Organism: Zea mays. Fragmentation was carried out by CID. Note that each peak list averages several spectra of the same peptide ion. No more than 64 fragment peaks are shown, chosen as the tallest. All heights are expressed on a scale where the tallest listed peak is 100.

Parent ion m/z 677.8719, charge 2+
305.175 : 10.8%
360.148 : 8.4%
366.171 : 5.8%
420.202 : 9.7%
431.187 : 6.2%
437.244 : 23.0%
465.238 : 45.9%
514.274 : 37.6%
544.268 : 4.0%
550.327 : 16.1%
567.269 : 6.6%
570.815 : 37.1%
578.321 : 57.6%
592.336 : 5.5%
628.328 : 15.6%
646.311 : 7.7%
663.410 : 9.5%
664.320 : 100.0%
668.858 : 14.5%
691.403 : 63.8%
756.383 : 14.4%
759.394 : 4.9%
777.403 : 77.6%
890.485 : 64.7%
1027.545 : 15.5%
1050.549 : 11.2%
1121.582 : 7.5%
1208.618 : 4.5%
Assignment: VDLHLLPFDASK - 99%
Calculated monoisotopic mass: 1353.7293 Da | Residues the ladder does not order: none
Ion assignments:
305.175,y3
360.148,internal-PFD
366.171,internal-DLH
420.202,y4
431.187,internal-PFDA
437.244,a4
465.238,b4
514.274,y9^2
550.327,a5
567.269,y5
570.815,y10^2
578.321,b5
628.328,y11^2
646.311,y6-H2O
663.410,a6
664.320,y6
668.858,precursor-H2O^2
691.403,b6
759.394,y7-H2O
777.403,y7
890.485,y8
1027.545,y9
1050.549,b9
1121.582,b10
1208.618,b11